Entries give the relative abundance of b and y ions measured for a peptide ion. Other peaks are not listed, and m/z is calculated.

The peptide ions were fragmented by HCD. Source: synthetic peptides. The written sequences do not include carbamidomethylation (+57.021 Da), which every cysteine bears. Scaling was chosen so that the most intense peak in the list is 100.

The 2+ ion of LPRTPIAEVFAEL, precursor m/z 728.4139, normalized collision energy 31
add_peak(132.102, 6) (y1)
add_peak(211.144, 1) (b2)
add_peak(261.145, 16) (y2)
add_peak(332.182, 11) (y3)
add_peak(367.245, 2) (b3)
add_peak(375.237, 3) (b7^2+)
add_peak(439.758, 49) (b8^2+)
add_peak(468.293, 4) (b4)
add_peak(479.250, 8) (y4)
add_peak(489.293, 72) (b9^2+)
add_peak(562.827, 27) (b10^2+)
add_peak(565.346, 7) (b5)
add_peak(578.318, 2) (y5)
add_peak(598.345, 16) (b11^2+)
add_peak(662.867, 5) (b12^2+)
add_peak(678.430, 17) (b6)
add_peak(749.467, 16) (b7)
add_peak(878.509, 89) (b8)
add_peak(977.578, 100) (b9)
add_peak(1124.646, 42) (b10)
add_peak(1195.683, 39) (b11)
add_peak(1324.726, 6) (b12)

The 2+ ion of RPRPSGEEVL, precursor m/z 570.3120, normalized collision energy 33
add_peak(132.102, 12) (y1)
add_peak(231.170, 9) (y2)
add_peak(254.161, 10) (b2)
add_peak(297.677, 2) (b5^2+)
add_peak(326.188, 3) (b6^2+)
add_peak(390.709, 20) (b7^2+)
add_peak(410.262, 7) (b3)
add_peak(455.230, 100) (b8^2+)
add_peak(504.765, 36) (b9^2+)
add_peak(730.362, 7) (y7)
add_peak(780.411, 3) (b7)
add_peak(886.463, 11) (y8)
add_peak(909.454, 6) (b8)
add_peak(983.516, 27) (y9)
add_peak(1008.522, 3) (b9)

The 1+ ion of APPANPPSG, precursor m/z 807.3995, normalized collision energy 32
add_peak(169.097, 10) (b2)
add_peak(260.124, 10) (y3)
add_peak(266.150, 11) (b3)
add_peak(337.187, 3) (b4)
add_peak(357.177, 100) (y4)
add_peak(451.230, 21) (b5)
add_peak(471.220, 6) (y5)
add_peak(548.283, 5) (b6)
add_peak(639.310, 5) (y7)
add_peak(736.362, 12) (y8)

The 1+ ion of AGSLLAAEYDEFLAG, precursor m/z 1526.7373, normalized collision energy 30
add_peak(216.098, 22) (b3)
add_peak(329.182, 49) (b4)
add_peak(442.266, 100) (b5)
add_peak(513.303, 95) (b6)
add_peak(584.340, 60) (b7)
add_peak(713.383, 74) (b8)
add_peak(876.446, 30) (b9)
add_peak(991.473, 36) (b10)
add_peak(1120.516, 56) (b11)
add_peak(1267.584, 23) (b12)

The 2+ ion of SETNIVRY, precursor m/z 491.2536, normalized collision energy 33
add_peak(182.081, 6) (y1)
add_peak(217.082, 51) (b2)
add_peak(318.130, 5) (b3)
add_peak(338.182, 27) (y2)
add_peak(383.216, 2) (y6^2+)
add_peak(400.717, 1) (b7^2+)
add_peak(432.173, 2) (b4)
add_peak(437.251, 57) (y3)
add_peak(545.257, 3) (b5)
add_peak(550.335, 33) (y4)
add_peak(664.378, 45) (y5)
add_peak(765.425, 100) (y6)
add_peak(800.426, 2) (b7)
add_peak(894.468, 2) (y7)

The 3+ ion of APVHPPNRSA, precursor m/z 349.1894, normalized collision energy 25
add_peak(169.097, 3) (b2)
add_peak(272.646, 1) (y5^2+)
add_peak(321.172, 66) (y6^2+)
add_peak(389.701, 38) (y7^2+)
add_peak(405.224, 1) (b4)
add_peak(439.236, 13) (y8^2+)
add_peak(447.231, 3) (y4)
add_peak(487.762, 51) (y9^2+)
add_peak(544.284, 20) (y5)
add_peak(641.337, 100) (y6)
add_peak(778.395, 4) (y7)

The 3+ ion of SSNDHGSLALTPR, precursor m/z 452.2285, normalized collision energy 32
add_peak(175.071, 16) (b2)
add_peak(175.119, 35) (y1)
add_peak(187.113, 4) (y3^2+)
add_peak(272.172, 64) (y2)
add_peak(343.130, 3) (b7^2+)
add_peak(373.219, 79) (y3)
add_peak(476.272, 28) (y9^2+)
add_peak(486.303, 100) (y4)
add_peak(533.786, 7) (y10^2+)
add_peak(541.200, 7) (b5)
add_peak(557.341, 82) (y5)
add_peak(590.807, 19) (y11^2+)
add_peak(598.222, 16) (b6)
add_peak(634.323, 27) (y12^2+)
add_peak(670.425, 10) (y6)
add_peak(685.254, 36) (b7)
add_peak(757.457, 10) (y7)
add_peak(798.338, 27) (b8)
add_peak(814.478, 40) (y8)
add_peak(869.375, 32) (b9)
add_peak(951.537, 5) (y9)

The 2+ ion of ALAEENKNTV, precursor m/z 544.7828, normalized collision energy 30
add_peak(118.086, 21) (y1)
add_peak(185.128, 100) (b2)
add_peak(219.134, 28) (y2)
add_peak(256.166, 26) (b3)
add_peak(385.208, 9) (b4)
add_peak(461.272, 10) (y4)
add_peak(575.315, 19) (y5)
add_peak(704.357, 31) (y6)
add_peak(833.400, 24) (y7)
add_peak(870.432, 21) (b8)
add_peak(904.437, 78) (y8)
add_peak(971.479, 13) (b9)